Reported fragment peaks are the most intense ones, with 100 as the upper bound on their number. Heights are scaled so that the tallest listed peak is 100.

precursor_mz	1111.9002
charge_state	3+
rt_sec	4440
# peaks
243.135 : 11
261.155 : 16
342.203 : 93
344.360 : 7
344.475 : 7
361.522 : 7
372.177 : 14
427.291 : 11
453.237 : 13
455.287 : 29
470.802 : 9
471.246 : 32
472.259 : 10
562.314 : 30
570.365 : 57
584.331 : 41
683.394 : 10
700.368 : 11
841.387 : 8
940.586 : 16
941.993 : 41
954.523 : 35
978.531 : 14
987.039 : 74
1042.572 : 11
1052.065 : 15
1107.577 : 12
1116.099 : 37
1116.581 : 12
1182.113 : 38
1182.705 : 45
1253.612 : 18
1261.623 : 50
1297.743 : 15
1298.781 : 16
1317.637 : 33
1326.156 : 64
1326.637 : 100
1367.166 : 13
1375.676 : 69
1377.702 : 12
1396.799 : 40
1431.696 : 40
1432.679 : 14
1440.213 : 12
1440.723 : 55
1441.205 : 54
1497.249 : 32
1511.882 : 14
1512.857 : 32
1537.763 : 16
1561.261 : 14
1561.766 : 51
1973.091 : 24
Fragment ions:
m/z 261.155: y2
m/z 570.365: y5
m/z 940.586: y8
m/z 470.802: y8^2
m/z 1182.705: y10
m/z 1297.743: y11
m/z 1396.799: y12
m/z 1973.091: y17
m/z 987.039: y17^2
m/z 1116.099: y19^2
m/z 1261.623: y21^2
m/z 1326.156: y22^2
m/z 1375.676: y23^2
m/z 1440.213: y24^2
m/z 1561.261: y26^2
m/z 342.203: b3
m/z 455.287: b4
m/z 584.331: b5
m/z 683.394: b6
m/z 978.531: y17-NH3^2
m/z 1042.572: y18-H2O^2
m/z 1107.577: y19-NH3^2
m/z 1317.637: y22-NH3^2
m/z 1367.166: y23-NH3^2
m/z 1431.696: y24-NH3^2
m/z 427.291: a4
m/z 243.135: int. EL
m/z 372.177: int. ELE
m/z 471.246: int. VELE
Candidate: LVELEVEC(+57.02)MEEPNHLDVDLETRIPVINK
Posterior probability: 99%
PTMs: carbamidomethylation on C8 | Intensity explained: 58% | Bonds covered: 14 of 27 | Species: Homo sapiens | Residues whose order the peaks leave open: L1-V2, C8-M9, P12-D16, L19-E20, T21-I23, P24-I26, N27-K28

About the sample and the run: Source organism: Homo sapiens. Sample details: strain: U2OS; treatment: hydroxyurea; time: 24 h; extract: His10-SUMO-2 conjugate purification (denaturing). Cleavage enzyme: trypsin. The experiment used HCD for fragmentation.